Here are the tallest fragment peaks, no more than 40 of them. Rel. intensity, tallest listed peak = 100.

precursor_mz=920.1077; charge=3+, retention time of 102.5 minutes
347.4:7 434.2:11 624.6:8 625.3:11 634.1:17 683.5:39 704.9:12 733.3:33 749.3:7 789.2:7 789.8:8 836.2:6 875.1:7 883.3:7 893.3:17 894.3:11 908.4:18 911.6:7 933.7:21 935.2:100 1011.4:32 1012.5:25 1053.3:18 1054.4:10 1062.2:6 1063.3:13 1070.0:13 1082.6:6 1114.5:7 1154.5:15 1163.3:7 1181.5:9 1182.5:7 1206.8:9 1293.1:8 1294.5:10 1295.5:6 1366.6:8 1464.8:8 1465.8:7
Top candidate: (tmt)-VM(ox)EMFQPSAVVLQC(cam)GSDSLSGDR
Estimated probability: 50%
Competing matches: (tmt)-VMEM(ox)FQPSAVVLQC(cam)GSDSLSGDR 50%
These differ only in where the modification sits.
Source protein: Histone deacetylase 1 (Hdac1, O09106) | Organism: Mus musculus | Precursor neutral mass: 2757.301 Da
Peak annotations for the leading candidate: 683.5 -> b10++; 733.3 -> b11++; 1011.4 -> b6; 1012.5 -> b6 13C; 933.7 -> b14++; 1053.3 -> y10; 634.1 -> y6; 893.3 -> y9; 1154.5 -> b19-H2O++ or b19-NH3++; 1063.3 -> b17++; 434.2 -> y4; 894.3 -> y9 13C; 1054.4 -> y10 13C; 1294.5 -> y12; 1181.5 -> y11; 1206.8 -> b20++ or y22-H2O++; 1464.8 -> b11; 789.8 -> b12++; 749.3 -> y7; 883.3 -> b5; 1182.5 -> y11 13C; 1465.8 -> b11 13C; 1295.5 -> y12 13C; 836.2 -> y8

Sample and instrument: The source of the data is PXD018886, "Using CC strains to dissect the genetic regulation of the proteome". Sample species: Mus musculus. Sample conditions: material: liver; strain: Collaborative Cross inbred strains (mixed); mixed: 10 Collaborative Cross mice of both sexes plus pooled reference channel. The protease used was trypsin. Mass spectrometer Orbitrap Fusion Lumos, fragmentation CID. Low-resolution MS/MS; allow 0.5 m/z on fragment masses.